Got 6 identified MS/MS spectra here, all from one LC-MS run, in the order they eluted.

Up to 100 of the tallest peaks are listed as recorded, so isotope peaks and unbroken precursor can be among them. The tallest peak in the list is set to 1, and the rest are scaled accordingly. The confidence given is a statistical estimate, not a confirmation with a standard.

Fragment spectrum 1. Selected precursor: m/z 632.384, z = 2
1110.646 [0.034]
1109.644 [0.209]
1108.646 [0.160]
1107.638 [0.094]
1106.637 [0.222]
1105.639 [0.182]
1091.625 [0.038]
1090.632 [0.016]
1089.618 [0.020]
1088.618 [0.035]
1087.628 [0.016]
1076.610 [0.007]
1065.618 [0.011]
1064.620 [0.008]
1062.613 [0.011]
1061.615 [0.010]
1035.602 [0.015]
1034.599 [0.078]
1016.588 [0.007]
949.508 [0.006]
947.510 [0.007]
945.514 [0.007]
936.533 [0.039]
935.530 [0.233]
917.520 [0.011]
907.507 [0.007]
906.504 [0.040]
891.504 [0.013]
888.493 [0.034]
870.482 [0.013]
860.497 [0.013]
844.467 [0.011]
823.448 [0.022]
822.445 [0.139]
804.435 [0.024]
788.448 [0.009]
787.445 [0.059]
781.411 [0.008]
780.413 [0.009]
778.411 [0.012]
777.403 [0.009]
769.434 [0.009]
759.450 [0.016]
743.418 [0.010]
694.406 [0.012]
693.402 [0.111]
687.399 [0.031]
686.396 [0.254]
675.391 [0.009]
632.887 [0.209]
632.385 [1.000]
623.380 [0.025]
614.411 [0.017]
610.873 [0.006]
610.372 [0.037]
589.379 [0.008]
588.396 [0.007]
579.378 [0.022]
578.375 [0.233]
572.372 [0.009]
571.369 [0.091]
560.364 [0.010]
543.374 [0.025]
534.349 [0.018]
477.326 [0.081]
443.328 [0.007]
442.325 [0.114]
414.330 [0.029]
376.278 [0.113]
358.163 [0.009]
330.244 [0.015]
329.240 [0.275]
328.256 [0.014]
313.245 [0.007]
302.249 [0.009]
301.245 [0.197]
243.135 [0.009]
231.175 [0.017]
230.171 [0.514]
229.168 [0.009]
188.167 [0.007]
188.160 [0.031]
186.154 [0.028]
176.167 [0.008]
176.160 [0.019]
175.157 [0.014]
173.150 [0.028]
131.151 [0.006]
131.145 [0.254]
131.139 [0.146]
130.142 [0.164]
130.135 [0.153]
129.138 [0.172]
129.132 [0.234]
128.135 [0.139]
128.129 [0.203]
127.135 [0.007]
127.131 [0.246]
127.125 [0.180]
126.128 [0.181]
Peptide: (+229.16)-VIEDTTK(+229.16), 99%
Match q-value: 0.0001; From protein: Methyl-accepting chemotaxis sensory transducer (Dhaf_4393, B8FVJ6)
Assignments: y1+ (376.278) | y2+ (477.326) | y3+ (578.375) | y4+ (693.402) | y5+ (822.445) | y6+ (935.530) | b1+ (329.240) | b2+ (442.325) | b3+ (571.369) | b4+ (686.396) | b5+ (787.445) | b6+ (888.493) | y3-H2O+ (560.364) | y4-H2O+ (675.391) | y5-H2O+ (804.435) | y6-H2O+ (917.520) | b5-H2O+ (769.434) | b6-H2O+ (870.482) | a1+ (301.245) | a2+ (414.330) | a3+ (543.374) | a5+ (759.450) | a6+ (860.497) | precursor-H2O++ (623.380) | precursor++ (632.385) | int IE (243.135) | int IED (358.163) | whole tag (230.171) | reporter ion (126.128) | reporter ion (127.125) | reporter ion (127.131) | reporter ion (127.135) | reporter ion (128.129) | reporter ion (128.135) | reporter ion (129.132) | reporter ion (129.138) | reporter ion (130.135) | reporter ion (130.142) | reporter ion (131.139) | reporter ion (131.145) | reporter ion (131.151) | whole tag iso1 (231.175) | a1+ iso1 (302.249) | b1+ iso1 (330.244) | b2+ iso1 (443.328) | b3+ iso1 (572.372) | y3+ iso1 (579.378) | precursor++ iso1 (632.887) | b4+ iso1 (687.399) | y4+ iso1 (694.406) | b5+ iso1 (788.448) | y5+ iso1 (823.448) | y6+ iso1 (936.533)

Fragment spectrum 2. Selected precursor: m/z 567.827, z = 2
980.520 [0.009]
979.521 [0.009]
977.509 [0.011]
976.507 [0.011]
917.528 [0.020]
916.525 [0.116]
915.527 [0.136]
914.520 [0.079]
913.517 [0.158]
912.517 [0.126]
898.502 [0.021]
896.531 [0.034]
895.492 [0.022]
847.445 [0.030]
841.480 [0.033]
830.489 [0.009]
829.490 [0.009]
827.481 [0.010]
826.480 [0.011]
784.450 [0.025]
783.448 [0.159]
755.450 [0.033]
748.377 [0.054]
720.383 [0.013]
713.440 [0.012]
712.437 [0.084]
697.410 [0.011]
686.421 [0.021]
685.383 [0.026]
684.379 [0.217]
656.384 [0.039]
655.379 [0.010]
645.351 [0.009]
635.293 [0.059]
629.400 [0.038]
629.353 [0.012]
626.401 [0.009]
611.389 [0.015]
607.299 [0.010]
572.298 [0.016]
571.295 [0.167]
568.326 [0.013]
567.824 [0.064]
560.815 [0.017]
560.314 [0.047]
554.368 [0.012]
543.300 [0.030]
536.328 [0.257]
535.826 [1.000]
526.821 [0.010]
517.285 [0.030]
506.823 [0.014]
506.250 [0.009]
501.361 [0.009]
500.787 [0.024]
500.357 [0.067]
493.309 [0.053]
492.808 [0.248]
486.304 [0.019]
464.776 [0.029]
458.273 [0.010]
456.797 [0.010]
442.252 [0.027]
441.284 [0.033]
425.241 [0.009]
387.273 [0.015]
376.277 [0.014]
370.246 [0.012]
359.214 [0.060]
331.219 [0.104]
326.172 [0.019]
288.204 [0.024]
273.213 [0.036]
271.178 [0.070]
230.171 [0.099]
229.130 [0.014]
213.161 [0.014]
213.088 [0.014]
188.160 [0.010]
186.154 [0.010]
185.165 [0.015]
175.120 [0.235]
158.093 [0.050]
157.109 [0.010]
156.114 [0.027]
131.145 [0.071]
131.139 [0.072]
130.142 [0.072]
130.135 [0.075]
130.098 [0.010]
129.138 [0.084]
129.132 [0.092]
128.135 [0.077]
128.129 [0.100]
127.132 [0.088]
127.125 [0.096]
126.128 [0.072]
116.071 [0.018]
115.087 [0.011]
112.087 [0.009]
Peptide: (+229.16)-EM(+15.99)ELVLR, 99%
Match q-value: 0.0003; From protein: Chemotaxis protein CheA (Dhaf_4155, B8FTS1)
Assignments: y1+ (175.120) | y2+ (288.204) | y3+ (387.273) | y4+ (500.357) | y5+ (629.400) | b1+ (359.214) | b2+ (506.250) | b3+ (635.293) | b4+ (748.377) | b5+ (847.445) | y1-H2O+ (157.109) | y1-NH3+ (158.093) | y2-NH3+ (271.178) | y3-NH3+ (370.246) | y5-H2O+ (611.389) | y6-CH4SO+ (712.437) | b2-CH4SO+ (442.252) | b3-CH4SO+ (571.295) | b4-CH4SO+ (684.379) | b5-CH4SO+ (783.448) | b6-CH4SO+ (896.531) | a1+ (331.219) | a3+ (607.299) | a4+ (720.383) | precursor-CH4SO++ (535.826) | precursor++ (567.824) | imm(R-NH3) (112.087) | whole tag (230.171) | reporter ion (126.128) | reporter ion (127.125) | reporter ion (127.132) | reporter ion (128.129) | reporter ion (128.135) | reporter ion (129.132) | reporter ion (129.138) | reporter ion (130.135) | reporter ion (130.142) | reporter ion (131.139) | reporter ion (131.145) | y4+ iso1 (501.361) | precursor-CH4SO++ iso1 (536.328) | precursor++ iso1 (568.326) | b3-CH4SO+ iso1 (572.298) | b4-CH4SO+ iso1 (685.383) | y6-CH4SO+ iso1 (713.440) | b5-CH4SO+ iso1 (784.450)

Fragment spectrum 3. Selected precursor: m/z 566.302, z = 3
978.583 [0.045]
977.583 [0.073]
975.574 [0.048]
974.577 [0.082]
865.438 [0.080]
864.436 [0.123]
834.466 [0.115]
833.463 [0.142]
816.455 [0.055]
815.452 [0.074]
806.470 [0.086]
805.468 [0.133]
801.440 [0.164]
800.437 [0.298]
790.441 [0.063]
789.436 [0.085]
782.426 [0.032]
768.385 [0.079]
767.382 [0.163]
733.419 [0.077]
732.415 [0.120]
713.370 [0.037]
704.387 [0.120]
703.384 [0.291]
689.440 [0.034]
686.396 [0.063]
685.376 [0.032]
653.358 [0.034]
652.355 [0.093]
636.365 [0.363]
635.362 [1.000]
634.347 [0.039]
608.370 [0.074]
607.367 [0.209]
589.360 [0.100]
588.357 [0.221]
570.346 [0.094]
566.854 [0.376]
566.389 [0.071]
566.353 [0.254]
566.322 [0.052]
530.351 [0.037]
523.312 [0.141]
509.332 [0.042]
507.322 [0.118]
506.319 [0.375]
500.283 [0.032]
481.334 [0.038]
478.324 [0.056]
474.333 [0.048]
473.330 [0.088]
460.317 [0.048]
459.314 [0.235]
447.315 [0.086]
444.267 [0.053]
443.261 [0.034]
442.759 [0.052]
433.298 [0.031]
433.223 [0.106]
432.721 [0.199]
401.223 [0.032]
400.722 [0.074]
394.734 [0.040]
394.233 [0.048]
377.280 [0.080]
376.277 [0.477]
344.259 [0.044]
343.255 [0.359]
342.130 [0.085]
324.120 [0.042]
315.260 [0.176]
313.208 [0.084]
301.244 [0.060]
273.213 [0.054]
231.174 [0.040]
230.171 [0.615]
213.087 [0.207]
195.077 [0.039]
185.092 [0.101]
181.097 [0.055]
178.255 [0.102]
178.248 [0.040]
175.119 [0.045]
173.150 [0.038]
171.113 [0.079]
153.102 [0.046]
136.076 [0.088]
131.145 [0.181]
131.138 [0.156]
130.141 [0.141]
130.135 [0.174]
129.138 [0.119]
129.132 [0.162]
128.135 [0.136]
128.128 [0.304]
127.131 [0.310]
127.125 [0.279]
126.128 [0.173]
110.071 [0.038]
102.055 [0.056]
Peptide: (+229.16)-IYEPTPDEM(+15.99)K(+229.16), 99%
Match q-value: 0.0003; From protein: TRAP dicarboxylate transporter, DctP subunit (Dhaf_4633, B8FXN3)
Assignments: y1+ (376.277) | y2+ (523.312) | y3+ (652.355) | y4+ (767.382) | y5+ (864.436) | y5++ (432.721) | b1+ (343.255) | b2+ (506.319) | b3+ (635.362) | b4+ (732.415) | b5+ (833.463) | y2-CH4SO+ (459.314) | y3-CH4SO+ (588.357) | y3-H2O+ (634.347) | y4-CH4SO+ (703.384) | y5-CH4SO+ (800.437) | y5-CH4SO++ (400.722) | b5-H2O+ (815.452) | a1+ (315.260) | a2+ (478.324) | a3+ (607.367) | a5+ (805.468) | int PD-CO (185.092) | int PD (213.087) | int PDE-H2O (324.120) | int PDE (342.130) | imm(E) (102.055) | imm(Y) (136.076) | whole tag (230.171) | reporter ion (126.128) | reporter ion (127.125) | reporter ion (127.131) | reporter ion (128.128) | reporter ion (128.135) | reporter ion (129.132) | reporter ion (129.138) | reporter ion (130.135) | reporter ion (130.141) | reporter ion (131.138) | reporter ion (131.145) | whole tag iso1 (231.174) | b1+ iso1 (344.259) | y1+ iso1 (377.280) | y5-CH4SO++ iso1 (401.223) | y5++ iso1 (433.223) | y2-CH4SO+ iso1 (460.317) | b2+ iso1 (507.322) | y3-CH4SO+ iso1 (589.360) | a3+ iso1 (608.370) | b3+ iso1 (636.365) | y3+ iso1 (653.358) | y4-CH4SO+ iso1 (704.387) | b4+ iso1 (733.419) | y4+ iso1 (768.385) | y5-CH4SO+ iso1 (801.440) | a5+ iso1 (806.470) | b5-H2O+ iso1 (816.455) | b5+ iso1 (834.466) | y5+ iso1 (865.438)

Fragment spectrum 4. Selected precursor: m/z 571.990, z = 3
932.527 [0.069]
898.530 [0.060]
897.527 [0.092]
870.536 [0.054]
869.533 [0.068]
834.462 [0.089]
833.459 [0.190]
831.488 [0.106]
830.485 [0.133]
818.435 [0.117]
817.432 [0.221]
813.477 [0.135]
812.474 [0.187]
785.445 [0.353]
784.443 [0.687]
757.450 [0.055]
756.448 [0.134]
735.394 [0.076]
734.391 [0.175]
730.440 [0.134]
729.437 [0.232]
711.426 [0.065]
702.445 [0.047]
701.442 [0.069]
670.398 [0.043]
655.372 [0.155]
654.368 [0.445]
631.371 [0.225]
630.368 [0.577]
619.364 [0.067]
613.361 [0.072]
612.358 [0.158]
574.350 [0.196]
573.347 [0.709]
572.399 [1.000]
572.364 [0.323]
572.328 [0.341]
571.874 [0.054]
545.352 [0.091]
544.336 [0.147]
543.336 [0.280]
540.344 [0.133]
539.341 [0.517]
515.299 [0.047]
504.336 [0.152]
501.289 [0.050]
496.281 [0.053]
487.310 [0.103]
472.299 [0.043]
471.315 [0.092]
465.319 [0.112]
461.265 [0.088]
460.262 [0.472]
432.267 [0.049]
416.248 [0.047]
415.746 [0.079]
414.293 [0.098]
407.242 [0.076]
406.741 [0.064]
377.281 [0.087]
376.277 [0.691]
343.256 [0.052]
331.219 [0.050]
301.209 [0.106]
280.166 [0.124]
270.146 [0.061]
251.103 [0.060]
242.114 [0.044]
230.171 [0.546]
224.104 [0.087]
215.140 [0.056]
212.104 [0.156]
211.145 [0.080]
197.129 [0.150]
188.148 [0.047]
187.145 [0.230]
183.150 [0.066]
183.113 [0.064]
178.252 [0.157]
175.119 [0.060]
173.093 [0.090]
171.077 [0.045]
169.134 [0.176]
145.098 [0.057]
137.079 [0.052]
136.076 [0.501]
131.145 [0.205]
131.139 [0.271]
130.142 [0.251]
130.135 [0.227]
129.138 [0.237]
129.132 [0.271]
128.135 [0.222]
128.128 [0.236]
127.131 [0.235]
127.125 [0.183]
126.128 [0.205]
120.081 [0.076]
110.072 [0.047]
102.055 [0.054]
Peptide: (+229.16)-TELPNLYDYK(+229.16), 99%
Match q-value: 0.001; From protein: CoA-substrate-specific enzyme activase (Dhaf_2933, B8FYN3)
Assignments: y1+ (376.277) | y2+ (539.341) | y3+ (654.368) | y4+ (817.432) | b1+ (331.219) | b2+ (460.262) | b4+ (670.398) | b5+ (784.443) | b6+ (897.527) | a2+ (432.267) | a3+ (545.352) | a5+ (756.448) | a6+ (869.533) | imm(E) (102.055) | imm(Y) (136.076) | whole tag (230.171) | reporter ion (126.128) | reporter ion (127.125) | reporter ion (127.131) | reporter ion (128.128) | reporter ion (128.135) | reporter ion (129.132) | reporter ion (129.138) | reporter ion (130.135) | reporter ion (130.142) | reporter ion (131.139) | reporter ion (131.145) | imm(Y) iso1 (137.079) | y1+ iso1 (377.281) | b2+ iso1 (461.265) | y2+ iso1 (540.344) | y3+ iso1 (655.372) | a5+ iso1 (757.450) | b5+ iso1 (785.445) | y4+ iso1 (818.435) | a6+ iso1 (870.536) | b6+ iso1 (898.530)

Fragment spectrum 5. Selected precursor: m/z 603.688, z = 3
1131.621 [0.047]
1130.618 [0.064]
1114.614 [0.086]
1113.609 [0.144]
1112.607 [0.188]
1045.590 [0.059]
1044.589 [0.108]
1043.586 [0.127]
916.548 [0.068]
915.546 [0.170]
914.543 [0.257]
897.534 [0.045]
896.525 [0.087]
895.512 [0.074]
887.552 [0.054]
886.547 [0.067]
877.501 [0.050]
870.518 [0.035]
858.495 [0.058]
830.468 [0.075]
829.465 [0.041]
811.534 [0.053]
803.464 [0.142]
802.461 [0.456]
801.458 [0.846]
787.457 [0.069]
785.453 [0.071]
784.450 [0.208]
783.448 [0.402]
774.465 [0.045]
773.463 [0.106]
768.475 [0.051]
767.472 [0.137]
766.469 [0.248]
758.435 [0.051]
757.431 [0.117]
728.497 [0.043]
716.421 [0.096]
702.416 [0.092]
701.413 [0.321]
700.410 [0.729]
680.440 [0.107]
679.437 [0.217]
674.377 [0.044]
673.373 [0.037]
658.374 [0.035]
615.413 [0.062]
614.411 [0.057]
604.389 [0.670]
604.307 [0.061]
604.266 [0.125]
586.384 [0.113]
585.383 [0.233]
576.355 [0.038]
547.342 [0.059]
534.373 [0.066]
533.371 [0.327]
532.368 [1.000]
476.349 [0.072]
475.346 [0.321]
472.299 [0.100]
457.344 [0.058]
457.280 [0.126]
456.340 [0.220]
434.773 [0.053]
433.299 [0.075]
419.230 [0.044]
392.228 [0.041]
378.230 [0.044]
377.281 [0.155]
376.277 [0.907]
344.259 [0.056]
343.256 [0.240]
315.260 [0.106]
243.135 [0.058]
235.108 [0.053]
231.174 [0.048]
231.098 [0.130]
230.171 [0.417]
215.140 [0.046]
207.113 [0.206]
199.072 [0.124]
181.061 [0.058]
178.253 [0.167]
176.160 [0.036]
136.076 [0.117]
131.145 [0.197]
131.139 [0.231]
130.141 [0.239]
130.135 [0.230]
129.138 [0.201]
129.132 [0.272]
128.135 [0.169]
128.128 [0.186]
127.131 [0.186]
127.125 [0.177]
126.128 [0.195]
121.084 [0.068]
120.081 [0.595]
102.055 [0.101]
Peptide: (+229.16)-ILEDTLESFGVK(+229.16), 99%
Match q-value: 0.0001; From protein: Cell divisionFtsK/SpoIIIE (Dhaf_3131, B8G093)
Assignments: y1+ (376.277) | y2+ (475.346) | y3+ (532.368) | y4+ (679.437) | y5+ (766.469) | y6+ (895.512) | b1+ (343.256) | b2+ (456.340) | b3+ (585.383) | b4+ (700.410) | b5+ (801.458) | b6+ (914.543) | b7+ (1043.586) | b8+ (1130.618) | y6-H2O+ (877.501) | b5-H2O+ (783.448) | b6-H2O+ (896.525) | b8-H2O+ (1112.607) | a1+ (315.260) | a5+ (773.463) | a6+ (886.547) | int SF-CO (207.113) | int TL (215.140) | int SF (235.108) | int LE (243.135) | imm(E) (102.055) | imm(F) (120.081) | whole tag (230.171) | reporter ion (126.128) | reporter ion (127.125) | reporter ion (127.131) | reporter ion (128.128) | reporter ion (128.135) | reporter ion (129.132) | reporter ion (129.138) | reporter ion (130.135) | reporter ion (130.141) | reporter ion (131.139) | reporter ion (131.145) | imm(F) iso1 (121.084) | whole tag iso1 (231.174) | b1+ iso1 (344.259) | y1+ iso1 (377.281) | b2+ iso1 (457.344) | y2+ iso1 (476.349) | y3+ iso1 (533.371) | y3+ iso2 (534.373) | b3+ iso1 (586.384) | y4+ iso1 (680.440) | b4+ iso1 (701.413) | b4+ iso2 (702.416) | y5+ iso1 (767.472) | y5+ iso2 (768.475) | a5+ iso1 (774.465) | b5-H2O+ iso1 (784.450) | b5-H2O+ iso2 (785.453) | b5+ iso1 (802.461) | b5+ iso2 (803.464) | a6+ iso1 (887.552) | b6-H2O+ iso1 (897.534) | b6+ iso1 (915.546) | b6+ iso2 (916.548) | b7+ iso1 (1044.589) | b7+ iso2 (1045.590) | b8-H2O+ iso1 (1113.609) | b8-H2O+ iso2 (1114.614) | b8+ iso1 (1131.621)

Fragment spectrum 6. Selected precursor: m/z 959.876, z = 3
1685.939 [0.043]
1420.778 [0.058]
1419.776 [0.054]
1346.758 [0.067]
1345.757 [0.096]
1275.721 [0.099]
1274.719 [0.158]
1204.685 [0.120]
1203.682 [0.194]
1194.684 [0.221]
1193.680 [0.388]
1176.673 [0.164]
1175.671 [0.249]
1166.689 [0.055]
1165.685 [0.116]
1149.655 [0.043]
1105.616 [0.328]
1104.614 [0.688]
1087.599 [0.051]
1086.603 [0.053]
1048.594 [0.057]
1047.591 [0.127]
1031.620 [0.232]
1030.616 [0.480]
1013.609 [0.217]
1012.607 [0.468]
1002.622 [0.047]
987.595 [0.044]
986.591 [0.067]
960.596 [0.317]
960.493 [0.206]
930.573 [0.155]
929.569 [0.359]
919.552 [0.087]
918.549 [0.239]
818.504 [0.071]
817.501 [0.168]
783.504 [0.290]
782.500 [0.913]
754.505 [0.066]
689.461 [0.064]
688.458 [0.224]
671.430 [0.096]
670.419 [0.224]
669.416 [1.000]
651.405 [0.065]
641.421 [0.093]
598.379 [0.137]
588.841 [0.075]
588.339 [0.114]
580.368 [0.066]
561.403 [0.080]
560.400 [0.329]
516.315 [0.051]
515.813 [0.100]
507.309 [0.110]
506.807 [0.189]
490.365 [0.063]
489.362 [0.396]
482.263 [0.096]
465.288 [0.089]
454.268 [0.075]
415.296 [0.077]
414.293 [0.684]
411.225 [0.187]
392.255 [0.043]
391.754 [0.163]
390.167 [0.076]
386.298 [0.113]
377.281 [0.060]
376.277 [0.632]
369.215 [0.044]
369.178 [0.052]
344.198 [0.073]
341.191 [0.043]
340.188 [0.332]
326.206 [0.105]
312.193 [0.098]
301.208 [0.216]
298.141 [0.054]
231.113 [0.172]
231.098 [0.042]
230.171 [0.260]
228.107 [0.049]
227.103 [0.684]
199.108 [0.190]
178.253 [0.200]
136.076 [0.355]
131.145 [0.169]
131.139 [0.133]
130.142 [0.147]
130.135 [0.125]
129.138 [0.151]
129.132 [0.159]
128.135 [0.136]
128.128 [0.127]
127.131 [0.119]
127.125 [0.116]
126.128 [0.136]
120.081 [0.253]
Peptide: (+229.16)-AIPSAIFTYPEIAAVGETEQALK(+229.16), 99%
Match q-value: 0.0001; From protein: Dihydrolipoyl dehydrogenase (Dhaf_4074, B8FT67)
Assignments: y1+ (376.277) | y2+ (489.362) | y3+ (560.400) | y4+ (688.458) | y5+ (817.501) | y6+ (918.549) | y7+ (1047.591) | y8+ (1104.614) | y9+ (1203.682) | y10+ (1274.719) | y11+ (1345.757) | b1+ (301.208) | b2+ (414.293) | b4+ (598.379) | b5+ (669.416) | b6+ (782.500) | b7+ (929.569) | b8+ (1030.616) | b9+ (1193.680) | b11+ (1419.776) | y8-H2O+ (1086.603) | b4-H2O+ (580.368) | b5-H2O+ (651.405) | b8-H2O+ (1012.607) | b9-H2O+ (1175.671) | a2+ (386.298) | a5+ (641.421) | a6+ (754.505) | a8+ (1002.622) | a9+ (1165.685) | int PE-CO (199.108) | int PE (227.103) | int ET (231.098) | int PEI (340.188) | int IPSA (369.215) | int YPE (390.167) | int PEIA (411.225) | int PEIAA (482.263) | imm(F) (120.081) | imm(Y) (136.076) | whole tag (230.171) | reporter ion (126.128) | reporter ion (127.125) | reporter ion (127.131) | reporter ion (128.128) | reporter ion (128.135) | reporter ion (129.132) | reporter ion (129.138) | reporter ion (130.135) | reporter ion (130.142) | reporter ion (131.139) | reporter ion (131.145) | int PE iso1 (228.107) | int PEI iso1 (341.191) | y1+ iso1 (377.281) | b2+ iso1 (415.296) | y2+ iso1 (490.365) | y3+ iso1 (561.403) | b5+ iso1 (670.419) | y4+ iso1 (689.461) | b6+ iso1 (783.504) | y5+ iso1 (818.504) | y6+ iso1 (919.552) | b7+ iso1 (930.573) | b8-H2O+ iso1 (1013.609) | b8+ iso1 (1031.620) | y7+ iso1 (1048.594) | y8-H2O+ iso1 (1087.599) | y8+ iso1 (1105.616) | a9+ iso1 (1166.689) | b9-H2O+ iso1 (1176.673) | b9+ iso1 (1194.684) | y9+ iso1 (1204.685) | y10+ iso1 (1275.721) | y11+ iso1 (1346.758) | b11+ iso1 (1420.778)

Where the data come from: Taxonomy: Desulfitobacterium hafniense DCB-2. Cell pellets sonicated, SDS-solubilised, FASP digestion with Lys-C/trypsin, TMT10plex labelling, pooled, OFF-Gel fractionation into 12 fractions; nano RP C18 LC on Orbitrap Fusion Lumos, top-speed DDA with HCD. Recorded for this sample: strain: DCB-2; material: cells; extract: OFF-Gel peptide fraction; fraction: 01. Proteolysis: trypsin. Note that the data were acquired on Orbitrap Fusion Lumos with HCD fragmentation.